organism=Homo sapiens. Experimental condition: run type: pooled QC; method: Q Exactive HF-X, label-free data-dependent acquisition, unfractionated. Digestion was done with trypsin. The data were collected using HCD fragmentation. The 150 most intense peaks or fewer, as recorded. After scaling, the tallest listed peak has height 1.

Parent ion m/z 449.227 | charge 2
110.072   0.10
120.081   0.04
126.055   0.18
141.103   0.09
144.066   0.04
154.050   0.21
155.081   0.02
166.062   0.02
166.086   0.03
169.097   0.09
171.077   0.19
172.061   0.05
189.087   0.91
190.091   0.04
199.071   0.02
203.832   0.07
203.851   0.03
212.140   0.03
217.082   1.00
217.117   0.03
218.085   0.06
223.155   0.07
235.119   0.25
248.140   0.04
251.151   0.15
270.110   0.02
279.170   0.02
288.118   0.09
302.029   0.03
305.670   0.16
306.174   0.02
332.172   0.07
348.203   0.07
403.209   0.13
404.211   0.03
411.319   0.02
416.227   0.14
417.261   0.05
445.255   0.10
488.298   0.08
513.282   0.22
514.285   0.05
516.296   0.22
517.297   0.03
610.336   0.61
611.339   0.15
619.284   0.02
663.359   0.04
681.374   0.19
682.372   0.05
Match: SEAPPHIF
Chance of being right: 99%
PTMs: none
Chemical formula: C42H60N10O12
Calculated mass: 896.4392 Da
Explained intensity: 79%
Cleavages seen: 6 of 7
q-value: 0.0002
Termini: one end was not made by the enzyme
Order not fixed by the main ion series: S1-E2
Ions assigned:
- imm(H), 110.072
- imm(F), 120.081
- internal-AP-CO, 141.103
- y1, 166.086
- internal-AP, 169.097
- a2, 189.087
- a2 isotope, 190.091
- b2-H2O, 199.071
- b2, 217.082
- b2 isotope, 218.085
- internal-HI-CO, 223.155
- internal-PH, 235.119
- internal-HI, 251.151
- b3-H2O, 270.110
- y2, 279.170
- b3, 288.118
- y5++, 305.670
- y5++ isotope, 306.174
- internal-PPH, 332.172
- internal-PHI, 348.203
- internal-APPH, 403.209
- internal-APPH isotope, 404.211
- y3, 416.227
- internal-PPHI, 445.255
- y4, 513.282
- y4 isotope, 514.285
- y5, 610.336
- y5 isotope, 611.339
- b6, 619.284
- y6, 681.374
- y6 isotope, 682.372